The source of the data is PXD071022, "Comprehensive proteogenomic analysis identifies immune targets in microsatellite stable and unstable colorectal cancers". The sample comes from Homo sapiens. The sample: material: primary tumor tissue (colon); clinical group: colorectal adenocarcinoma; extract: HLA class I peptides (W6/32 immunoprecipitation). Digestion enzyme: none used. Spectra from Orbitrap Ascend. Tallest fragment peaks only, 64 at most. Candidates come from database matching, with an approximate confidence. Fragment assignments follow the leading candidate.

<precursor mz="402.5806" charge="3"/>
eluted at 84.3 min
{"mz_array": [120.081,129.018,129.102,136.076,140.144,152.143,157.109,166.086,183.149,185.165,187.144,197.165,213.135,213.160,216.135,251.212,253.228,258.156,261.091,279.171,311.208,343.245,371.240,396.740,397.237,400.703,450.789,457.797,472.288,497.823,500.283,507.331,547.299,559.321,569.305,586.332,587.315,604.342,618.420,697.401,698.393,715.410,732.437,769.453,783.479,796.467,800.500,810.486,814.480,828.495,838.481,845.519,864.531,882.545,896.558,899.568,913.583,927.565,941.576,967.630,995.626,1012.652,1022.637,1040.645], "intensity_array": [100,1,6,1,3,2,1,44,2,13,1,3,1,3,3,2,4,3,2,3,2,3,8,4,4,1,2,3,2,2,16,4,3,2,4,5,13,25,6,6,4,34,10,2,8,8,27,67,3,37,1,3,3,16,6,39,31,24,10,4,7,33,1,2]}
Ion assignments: 166.09 [y1+]; 279.17 [y2+]; 258.16 [b2+]; 371.24 [b3+]; 500.28 [b4+]; 587.32 [b5+]; 715.41 [b6+]; 828.50 [b7+]; 927.57 [b8+]; 1040.65 [b9+]; 569.31 [b5-H2O+]; 697.40 [b6-H2O+]; 810.49 [b7-H2O+]; 1022.64 [b9-H2O+]; 343.25 [a3+]; 472.29 [a4+]; 559.32 [a5+]; 800.50 [a7+]; 899.57 [a8+]; 1012.65 [a9+]; 185.17 [int. LV-CO]; 213.16 [int. LV]; 216.14 [int. SK]; 120.08 [Imm-F]
Proposed sequence: RTLESKLVLF (99%)
Mods: none; Molecular formula: C56H96N14O15; Calculated mass: 1204.7180 Da; Explained intensity: 70%; Cleavages seen: 8 of 9; Source protein: Prenylated Rab acceptor protein 1 (RABAC1, Q9UI14); Neutral mass: 1204.720 Da